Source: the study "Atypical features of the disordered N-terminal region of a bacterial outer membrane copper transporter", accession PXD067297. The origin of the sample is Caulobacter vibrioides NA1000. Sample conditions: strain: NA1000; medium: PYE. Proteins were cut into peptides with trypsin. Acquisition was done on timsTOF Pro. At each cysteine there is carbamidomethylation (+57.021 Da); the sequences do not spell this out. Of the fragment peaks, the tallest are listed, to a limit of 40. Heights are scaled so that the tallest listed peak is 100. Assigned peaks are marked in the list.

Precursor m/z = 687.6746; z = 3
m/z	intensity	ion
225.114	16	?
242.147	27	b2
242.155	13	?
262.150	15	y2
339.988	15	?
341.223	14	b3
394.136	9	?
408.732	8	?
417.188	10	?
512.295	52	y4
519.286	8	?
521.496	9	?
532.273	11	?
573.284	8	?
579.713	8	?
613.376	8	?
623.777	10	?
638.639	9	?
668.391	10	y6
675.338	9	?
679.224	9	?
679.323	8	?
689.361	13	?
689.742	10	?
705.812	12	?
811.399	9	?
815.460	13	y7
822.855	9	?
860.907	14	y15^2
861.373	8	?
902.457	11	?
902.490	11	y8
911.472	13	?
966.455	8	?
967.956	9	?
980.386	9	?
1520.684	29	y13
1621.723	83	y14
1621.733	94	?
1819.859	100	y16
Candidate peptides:
  LQVVTLDDDCSFGVLHSR: 99%
Precursor mass error: +1.1 ppm
Share of listed intensity explained: 50%
Backbone bonds with an ion: 9 of 17
Taxon: Caulobacter vibrioides
Residues the ladder does not order: L1-Q2, L6-C10, G13-V14, L15-H16, S17-R18